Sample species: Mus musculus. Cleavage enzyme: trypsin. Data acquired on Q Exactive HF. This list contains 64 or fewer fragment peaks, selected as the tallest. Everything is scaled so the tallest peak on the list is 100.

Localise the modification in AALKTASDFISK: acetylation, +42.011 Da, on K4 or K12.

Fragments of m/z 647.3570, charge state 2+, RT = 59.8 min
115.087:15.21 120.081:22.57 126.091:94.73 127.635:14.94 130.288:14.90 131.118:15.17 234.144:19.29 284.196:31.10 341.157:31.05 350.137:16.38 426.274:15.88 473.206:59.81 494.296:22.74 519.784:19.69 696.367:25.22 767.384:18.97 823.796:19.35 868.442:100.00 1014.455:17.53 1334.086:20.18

K4 is the site: AALK(+42.01)TASDFISK. Modification at K4 explains y(4) at 494.296, y(6) at 696.367 and y(8) at 868.442; modification at K12 does not.

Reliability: 99%
Assignments: 868.44 y(8); 126.09 K(ac)-NH3 immonium; 284.20 int(LK(+42.01)); 696.37 y(6); 494.30 y(4); 120.08 F immonium; 519.78 y(9)(2+); 234.14 y(2); 767.38 y(7); 350.14 int(SDF); 426.27 b(4); 115.09 a(2)